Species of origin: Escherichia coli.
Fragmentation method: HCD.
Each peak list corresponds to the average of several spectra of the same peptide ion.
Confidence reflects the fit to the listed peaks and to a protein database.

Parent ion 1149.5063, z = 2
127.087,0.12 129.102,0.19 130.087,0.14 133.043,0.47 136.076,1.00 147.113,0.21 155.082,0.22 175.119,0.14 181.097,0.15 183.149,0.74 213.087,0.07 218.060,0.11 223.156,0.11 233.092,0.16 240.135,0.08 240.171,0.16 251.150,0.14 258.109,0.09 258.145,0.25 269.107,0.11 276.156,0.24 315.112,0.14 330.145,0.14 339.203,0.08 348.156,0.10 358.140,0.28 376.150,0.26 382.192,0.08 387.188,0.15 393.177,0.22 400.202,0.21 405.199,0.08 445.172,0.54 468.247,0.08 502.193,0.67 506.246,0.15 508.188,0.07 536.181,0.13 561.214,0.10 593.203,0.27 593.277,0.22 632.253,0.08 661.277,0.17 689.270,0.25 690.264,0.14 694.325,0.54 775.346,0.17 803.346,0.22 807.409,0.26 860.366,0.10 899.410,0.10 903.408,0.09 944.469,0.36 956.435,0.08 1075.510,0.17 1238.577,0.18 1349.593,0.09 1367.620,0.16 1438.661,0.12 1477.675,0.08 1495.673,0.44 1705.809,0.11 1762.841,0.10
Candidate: Q[-17.0265]TYC[+57.0215]GPIGAEYMHITSTEEK
How sure: 0.99
PTMs: cyclisation to pyroglutamate on Q1 and carbamidomethylation on C4
Molecular formula: C99H148N24O35S2
Calculated mass: 2296.9980 Da
Marked peaks: 127.087 internal GP-CO, 129.102 y_1-H2O, 130.087 y_1-NH3, 133.043 C(cam) immonium, 136.076 Y immonium, 147.113 y_1, 155.082 internal GP, 213.087 b_2, 218.060 internal C[+57.0215]G, 223.156 internal HI-CO, 251.150 internal HI, 258.109 internal GAE, 258.145 y_2-H2O, 269.107 internal MH, 276.156 y_2, 315.112 internal C[+57.0215]GP, 339.203 internal PIGA, 348.156 a_3, 358.140 b_3-H2O, 376.150 b_3, 382.192 internal MHI, 387.188 y_3-H2O, 405.199 y_3, 468.247 internal PIGAE, 506.246 y_4, 508.188 a_4, 536.181 b_4, 561.214 internal EYMH, 593.203 b_5, 593.277 y_5, 694.325 y_6, 775.346 a_7, 803.346 b_7, 807.409 y_7, 860.366 b_8, 944.469 y_8, 1075.510 y_9, 1238.577 y_10, 1367.620 y_11, 1438.661 y_12, 1477.675 y_13-H2O, 1495.673 y_13, 1705.809 y_15, 1762.841 y_16